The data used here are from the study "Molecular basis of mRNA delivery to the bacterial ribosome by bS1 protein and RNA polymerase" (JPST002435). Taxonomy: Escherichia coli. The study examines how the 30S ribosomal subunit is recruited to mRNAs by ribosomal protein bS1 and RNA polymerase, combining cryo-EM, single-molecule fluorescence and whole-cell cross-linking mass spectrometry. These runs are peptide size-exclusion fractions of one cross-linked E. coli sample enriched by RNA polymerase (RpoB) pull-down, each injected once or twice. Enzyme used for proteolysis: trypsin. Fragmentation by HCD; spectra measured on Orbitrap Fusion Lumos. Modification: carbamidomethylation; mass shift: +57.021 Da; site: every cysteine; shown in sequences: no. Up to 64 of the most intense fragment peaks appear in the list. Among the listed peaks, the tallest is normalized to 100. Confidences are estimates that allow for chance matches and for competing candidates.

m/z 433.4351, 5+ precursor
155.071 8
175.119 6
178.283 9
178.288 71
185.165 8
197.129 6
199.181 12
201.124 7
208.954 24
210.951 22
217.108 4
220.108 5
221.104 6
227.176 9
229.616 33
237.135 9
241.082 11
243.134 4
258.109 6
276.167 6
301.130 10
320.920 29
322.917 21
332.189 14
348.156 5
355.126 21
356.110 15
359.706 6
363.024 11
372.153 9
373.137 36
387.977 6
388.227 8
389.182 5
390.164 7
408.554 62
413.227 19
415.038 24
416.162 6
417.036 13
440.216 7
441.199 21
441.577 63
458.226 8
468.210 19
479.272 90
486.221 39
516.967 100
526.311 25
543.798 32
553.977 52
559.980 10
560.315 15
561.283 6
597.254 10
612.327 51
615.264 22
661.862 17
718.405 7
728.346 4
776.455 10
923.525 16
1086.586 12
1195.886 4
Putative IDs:
* QEDIELLVHYFLHLHTR: high
Mass error: +5.5 ppm | Bonds covered: 15 of 16 | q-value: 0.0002 | From protein: Putative uric acid sigma-54-dependent transcriptional regulator UacR (uacR, Q46802) | Residues: 448-464 | Precursor neutral mass: 2162.139 Da | Order not shown by the fragments: Q1-E2
Ions assigned:
516.967: y12^3
479.272: y11^3
441.577: y10^3
408.554: y9^3
612.327: y9^2
486.221: b4
373.137: b3
543.798: y8^2
526.311: y4
615.264: b5
355.126: b3-18
468.210: b4-18
413.227: y3
661.862: y10^2
923.525: y7
356.110: b3-17
560.315: y13^3 13C
332.189: y5^2
1086.586: y8
199.181: int(LL-28)
241.082: b2-17
776.455: y6
301.130: int(HY)
597.254: b5-18
559.980: y13^3
227.176: int(LL)
237.135: int(VH)
458.226: a4
718.405: y11^2
258.109: b2
276.167: y2
561.283: int(HYFL)
175.119: y1
243.134: int(IE)
728.346: b6